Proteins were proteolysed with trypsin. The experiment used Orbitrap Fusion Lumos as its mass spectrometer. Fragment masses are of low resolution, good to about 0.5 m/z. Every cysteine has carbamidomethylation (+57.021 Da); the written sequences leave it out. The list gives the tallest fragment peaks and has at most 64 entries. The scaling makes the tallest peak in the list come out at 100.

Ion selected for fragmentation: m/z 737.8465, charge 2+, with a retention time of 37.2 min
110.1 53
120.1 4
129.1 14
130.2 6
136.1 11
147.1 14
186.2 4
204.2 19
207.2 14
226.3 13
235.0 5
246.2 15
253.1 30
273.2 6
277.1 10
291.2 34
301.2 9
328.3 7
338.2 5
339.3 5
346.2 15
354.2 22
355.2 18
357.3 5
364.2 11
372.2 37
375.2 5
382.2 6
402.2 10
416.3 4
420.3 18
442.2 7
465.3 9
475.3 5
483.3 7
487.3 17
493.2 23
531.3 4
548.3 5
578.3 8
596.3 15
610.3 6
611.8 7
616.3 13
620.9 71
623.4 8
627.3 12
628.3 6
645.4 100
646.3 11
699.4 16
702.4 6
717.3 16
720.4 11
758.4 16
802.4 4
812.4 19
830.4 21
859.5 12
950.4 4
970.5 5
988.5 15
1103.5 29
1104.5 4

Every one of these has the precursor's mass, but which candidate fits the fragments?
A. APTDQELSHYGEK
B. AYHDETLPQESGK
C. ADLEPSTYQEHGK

The answer is B. Matched b and y ions by option: 3 for A, 18 for B and 4 for C.

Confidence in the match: 0.99
Peak assignments: 110.1 [imm(H)], 129.1 [y1-H2O], 136.1 [imm(Y)], 147.1 [y1], 186.2 [y2-H2O], 204.2 [y2], 207.2 [a2], 235.0 [b2], 273.2 [y3-H2O], 291.2 [y3], 354.2 [b3-H2O], 372.2 [b3], 402.2 [y4-H2O], 420.3 [y4], 487.3 [b4], 531.3 [y5-NH3], 548.3 [y5], 616.3 [b5], 620.9 [y11²⁺], 627.3 [y6-H2O], 645.4 [y6], 646.3 [y6 13C], 699.4 [b6-H2O], 702.4 [y12²⁺], 717.3 [b6], 758.4 [y7], 802.4 [a7], 812.4 [b7-H2O], 830.4 [b7], 859.5 [y8], 970.5 [y9-H2O], 988.5 [y9], 1103.5 [y10], 1104.5 [y10 13C]